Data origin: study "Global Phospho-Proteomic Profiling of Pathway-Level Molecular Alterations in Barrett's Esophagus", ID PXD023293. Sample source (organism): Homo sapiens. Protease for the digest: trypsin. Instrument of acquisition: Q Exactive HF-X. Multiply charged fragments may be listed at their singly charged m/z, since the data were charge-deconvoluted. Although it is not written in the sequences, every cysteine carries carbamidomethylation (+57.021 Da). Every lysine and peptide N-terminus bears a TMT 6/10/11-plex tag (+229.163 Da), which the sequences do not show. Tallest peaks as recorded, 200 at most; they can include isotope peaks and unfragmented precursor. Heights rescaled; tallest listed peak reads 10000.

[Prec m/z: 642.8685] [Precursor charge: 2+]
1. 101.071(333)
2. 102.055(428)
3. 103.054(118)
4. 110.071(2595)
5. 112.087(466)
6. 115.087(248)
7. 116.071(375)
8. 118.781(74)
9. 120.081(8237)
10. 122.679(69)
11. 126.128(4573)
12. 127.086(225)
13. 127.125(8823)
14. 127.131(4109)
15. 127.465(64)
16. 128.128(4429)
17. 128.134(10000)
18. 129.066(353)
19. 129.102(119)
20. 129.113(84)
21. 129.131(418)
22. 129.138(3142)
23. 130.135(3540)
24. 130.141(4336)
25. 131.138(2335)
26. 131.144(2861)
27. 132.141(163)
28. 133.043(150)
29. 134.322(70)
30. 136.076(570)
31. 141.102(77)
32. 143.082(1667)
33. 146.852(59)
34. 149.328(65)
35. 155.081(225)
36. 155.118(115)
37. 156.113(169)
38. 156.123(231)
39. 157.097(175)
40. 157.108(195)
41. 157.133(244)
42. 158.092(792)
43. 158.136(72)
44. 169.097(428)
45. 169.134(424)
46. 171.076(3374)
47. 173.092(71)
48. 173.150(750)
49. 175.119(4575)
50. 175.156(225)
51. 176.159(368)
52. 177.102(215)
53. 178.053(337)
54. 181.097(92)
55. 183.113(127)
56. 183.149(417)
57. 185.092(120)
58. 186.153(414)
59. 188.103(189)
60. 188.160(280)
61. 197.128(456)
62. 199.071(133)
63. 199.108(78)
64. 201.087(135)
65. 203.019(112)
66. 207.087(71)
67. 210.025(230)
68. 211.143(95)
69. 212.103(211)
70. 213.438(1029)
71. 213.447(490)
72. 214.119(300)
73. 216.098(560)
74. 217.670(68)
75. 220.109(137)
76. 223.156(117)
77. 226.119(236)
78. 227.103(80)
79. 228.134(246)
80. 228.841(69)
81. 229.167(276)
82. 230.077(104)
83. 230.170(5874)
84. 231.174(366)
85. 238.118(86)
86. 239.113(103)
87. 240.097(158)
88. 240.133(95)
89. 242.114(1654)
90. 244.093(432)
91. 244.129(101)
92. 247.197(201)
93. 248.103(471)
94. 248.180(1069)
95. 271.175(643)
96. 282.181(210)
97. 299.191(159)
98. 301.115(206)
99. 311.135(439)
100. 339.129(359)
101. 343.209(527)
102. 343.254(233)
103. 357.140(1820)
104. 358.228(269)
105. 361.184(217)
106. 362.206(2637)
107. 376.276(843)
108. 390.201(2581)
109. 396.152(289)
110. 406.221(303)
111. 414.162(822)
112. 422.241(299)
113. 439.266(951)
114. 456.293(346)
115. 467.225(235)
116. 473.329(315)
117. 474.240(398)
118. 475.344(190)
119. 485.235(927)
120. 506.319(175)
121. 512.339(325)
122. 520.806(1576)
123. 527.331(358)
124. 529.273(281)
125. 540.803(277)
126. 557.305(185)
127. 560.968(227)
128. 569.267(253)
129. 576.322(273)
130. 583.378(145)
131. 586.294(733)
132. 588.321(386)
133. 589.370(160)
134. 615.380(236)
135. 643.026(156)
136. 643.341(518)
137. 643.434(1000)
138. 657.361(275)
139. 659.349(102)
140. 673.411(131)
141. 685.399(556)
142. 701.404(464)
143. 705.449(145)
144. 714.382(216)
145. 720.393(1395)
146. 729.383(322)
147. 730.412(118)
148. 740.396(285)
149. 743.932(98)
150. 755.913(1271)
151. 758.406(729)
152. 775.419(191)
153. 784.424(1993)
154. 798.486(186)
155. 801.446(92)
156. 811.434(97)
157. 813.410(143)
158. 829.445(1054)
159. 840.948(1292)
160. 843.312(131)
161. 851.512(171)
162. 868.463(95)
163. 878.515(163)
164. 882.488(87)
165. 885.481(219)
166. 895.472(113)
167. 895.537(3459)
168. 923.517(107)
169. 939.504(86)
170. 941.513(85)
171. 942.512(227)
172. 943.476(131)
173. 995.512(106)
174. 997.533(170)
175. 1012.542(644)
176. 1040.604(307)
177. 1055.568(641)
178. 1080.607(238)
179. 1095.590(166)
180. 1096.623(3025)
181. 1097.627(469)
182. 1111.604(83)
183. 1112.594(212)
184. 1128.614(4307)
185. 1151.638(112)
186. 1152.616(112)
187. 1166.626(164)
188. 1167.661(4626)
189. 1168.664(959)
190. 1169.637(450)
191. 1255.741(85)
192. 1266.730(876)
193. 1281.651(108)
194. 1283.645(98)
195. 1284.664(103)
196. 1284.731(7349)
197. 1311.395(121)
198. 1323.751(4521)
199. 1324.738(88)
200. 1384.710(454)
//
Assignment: CPLGTAPALR (confidence 0.99)
Chemical formula: C53[13C]4H98N15[15N]O15S | Mass error: +0.1 ppm | Intensity explained: 50% | Bond coverage: 8 of 9 | Source protein: CRACD-like protein (CRACDL, Q6NV74) | Protein positions: 728-737 | Protein's organism: Homo sapiens | Observed mass: 1283.722 Da
Peak assignments:
- 112.087: imm(R-NH3)
- 126.128: tag reporter
- 127.125: tag reporter
- 127.131: tag reporter
- 128.128: tag reporter
- 128.134: tag reporter
- 129.113: imm(R)
- 129.131: tag reporter
- 129.138: tag reporter
- 130.135: tag reporter
- 130.141: tag reporter
- 131.138: tag reporter
- 131.144: tag reporter
- 132.141: tag reporter M+1
- 133.043: imm(C(cam))
- 157.108: y1-H2O
- 158.092: y1-NH3
- 175.119: y1
- 230.170: intact tag
- 231.174: intact tag M+1
- 271.175: y2-NH3
- 362.206: a1
- 390.201: b1
- 439.266: y4-NH3
- 456.293: y4
- 527.331: y5
- 657.361: b4
- 685.399: y7
- 730.412: a5
- 740.396: b5-H2O
- 758.406: b5
- 798.486: y8
- 801.446: a6
- 811.434: b6-H2O
- 829.445: b6
- 878.515: y9-NH3
- 895.537: y9
- 997.533: b8
- 1284.731: parent